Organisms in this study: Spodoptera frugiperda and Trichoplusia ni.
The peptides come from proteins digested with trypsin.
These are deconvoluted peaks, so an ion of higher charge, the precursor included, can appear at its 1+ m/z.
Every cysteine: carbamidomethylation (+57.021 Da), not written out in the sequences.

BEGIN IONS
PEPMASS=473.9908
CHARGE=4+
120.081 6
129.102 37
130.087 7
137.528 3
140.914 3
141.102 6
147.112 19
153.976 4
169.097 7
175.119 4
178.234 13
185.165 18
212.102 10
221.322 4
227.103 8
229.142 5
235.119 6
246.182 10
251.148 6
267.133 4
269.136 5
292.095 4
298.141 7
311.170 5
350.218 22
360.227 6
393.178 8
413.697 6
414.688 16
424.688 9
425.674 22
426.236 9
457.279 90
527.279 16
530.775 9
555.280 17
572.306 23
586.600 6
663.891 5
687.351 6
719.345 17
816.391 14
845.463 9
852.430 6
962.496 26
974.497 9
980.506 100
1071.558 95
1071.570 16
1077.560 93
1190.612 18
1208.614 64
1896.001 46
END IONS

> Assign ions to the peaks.
* 980.51 = b9
* 1077.56 = b10
* 457.28 = y4
* 129.10 = y1-H2O
* 962.50 = b9-H2O
* 572.31 = y5
* 147.11 = y1
* 719.35 = y6
* 555.28 = b5
* 816.39 = y7
* 212.10 = internal PN
* 246.18 = y2
* 426.24 = b4
* 530.78 = b10-NH3²⁺
* 227.10 = internal EP
* 169.10 = internal PA
* 298.14 = internal PAE
* 130.09 = y1-NH3
* 141.10 = internal PA-CO
* 360.23 = y3
* 311.17 = internal PNV
* 229.14 = y4²⁺
* 269.14 = b5-H2O²⁺

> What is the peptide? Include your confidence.
KPAEEKPAEPPM(ox)DPNVK (0.99)

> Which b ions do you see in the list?
b4, b5, b9 and b10.

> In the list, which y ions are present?
y1, y2, y3, y4, y5, y6 and y7.

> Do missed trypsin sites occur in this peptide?
Missed cleavages: none.

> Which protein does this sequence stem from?
Nucleosome assembly protein 1-like 1 isoform X1 (LOC113499831, A0A7E5W7I0, Trichoplusia ni), residues 151 to 167.